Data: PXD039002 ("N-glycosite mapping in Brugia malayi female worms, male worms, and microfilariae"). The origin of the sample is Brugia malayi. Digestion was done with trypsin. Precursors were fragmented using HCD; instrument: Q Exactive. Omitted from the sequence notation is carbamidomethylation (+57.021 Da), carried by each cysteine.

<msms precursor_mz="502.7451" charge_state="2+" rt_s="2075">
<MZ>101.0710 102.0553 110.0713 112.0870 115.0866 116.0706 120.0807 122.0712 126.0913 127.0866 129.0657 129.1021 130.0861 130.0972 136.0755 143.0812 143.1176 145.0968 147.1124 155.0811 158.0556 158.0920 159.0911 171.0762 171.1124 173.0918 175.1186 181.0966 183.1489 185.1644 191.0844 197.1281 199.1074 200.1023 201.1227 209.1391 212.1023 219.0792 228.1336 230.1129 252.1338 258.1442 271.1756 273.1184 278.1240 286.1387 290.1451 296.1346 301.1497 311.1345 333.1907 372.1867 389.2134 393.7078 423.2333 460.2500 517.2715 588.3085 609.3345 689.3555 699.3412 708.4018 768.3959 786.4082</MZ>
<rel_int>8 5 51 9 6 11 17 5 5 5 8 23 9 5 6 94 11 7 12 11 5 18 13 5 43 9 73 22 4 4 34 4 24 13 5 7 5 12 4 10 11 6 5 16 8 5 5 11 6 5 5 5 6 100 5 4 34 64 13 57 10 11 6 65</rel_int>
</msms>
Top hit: SMPTAGAVDR 99%
Modifications: none | Elemental formula: C40H69N13O15S | Monoisotopic mass: 1003.4757 Da | Precursor mass error: -0.0 ppm | Backbone bonds with an ion: 8 of 9 | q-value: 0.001
Peak annotations: y1 (175.1186), y2 (290.1451), y3 (389.2134), y4 (460.2500), y5 (517.2715), y6 (588.3085), y7 (689.3555), y8 (786.4082), y8^2+ (393.7078), b2 (219.0792), y1-NH3 (158.0920), y2-NH3 (273.1184), y3-NH3 (372.1867), y8-H2O (768.3959), a2 (191.0844), int. AG-CO (101.0710), int. AG (129.0657), int. AV-CO (143.1176), int. TA-CO (145.0968), int. TA-H2O (155.0811), int. AV (171.1124), int. TA (173.0918), int. PT-H2O (181.0966), int. PT (199.1074), int. AGA (200.1023), int. TAG-H2O (212.1023), int. GAV (228.1336), int. TAG (230.1129), int. AVD (286.1387), int. TAGA (301.1497), immonium R-NH3 (112.0870)